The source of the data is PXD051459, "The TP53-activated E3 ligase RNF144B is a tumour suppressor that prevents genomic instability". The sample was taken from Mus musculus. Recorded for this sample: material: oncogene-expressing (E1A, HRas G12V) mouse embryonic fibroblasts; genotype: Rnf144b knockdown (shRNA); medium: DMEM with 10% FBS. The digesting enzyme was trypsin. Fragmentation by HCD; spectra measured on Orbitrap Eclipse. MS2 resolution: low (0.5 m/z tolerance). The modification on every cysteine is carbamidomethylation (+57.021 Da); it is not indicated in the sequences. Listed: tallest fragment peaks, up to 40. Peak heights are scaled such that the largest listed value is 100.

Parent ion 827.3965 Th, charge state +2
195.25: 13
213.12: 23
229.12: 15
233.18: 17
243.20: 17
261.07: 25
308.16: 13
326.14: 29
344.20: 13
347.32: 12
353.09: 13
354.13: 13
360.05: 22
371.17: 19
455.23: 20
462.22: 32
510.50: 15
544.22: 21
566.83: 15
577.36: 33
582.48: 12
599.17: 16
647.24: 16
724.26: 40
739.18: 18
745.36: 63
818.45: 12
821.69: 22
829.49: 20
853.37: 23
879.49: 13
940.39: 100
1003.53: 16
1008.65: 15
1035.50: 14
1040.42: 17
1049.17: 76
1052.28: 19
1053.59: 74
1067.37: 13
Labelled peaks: y3 at 347.32, y4 at 462.22, y5 at 577.36, y6 at 724.26, y7 at 853.37, y8 at 940.39, y9 at 1053.59, b3 at 344.20, y2-NH3 at 243.20, y9-H2O at 1035.50, b2-H2O at 213.12, b3-H2O at 326.14, b4-H2O at 455.23, precursor-H2O²⁺ at 818.45
Putative IDs:
#1 ETLEQLSEFN[Deamidated]DSLK	98%
PTMs: deamidation on N10 | Monoisotopic mass: 1652.7781 Da | Intensity explained: 45% | Cleavages seen: 8 of 13 | Species: Mus musculus | Precursor neutral mass: 1652.778 Da | Order not shown by the fragments: E1-L3, E4-Q5, S12-K14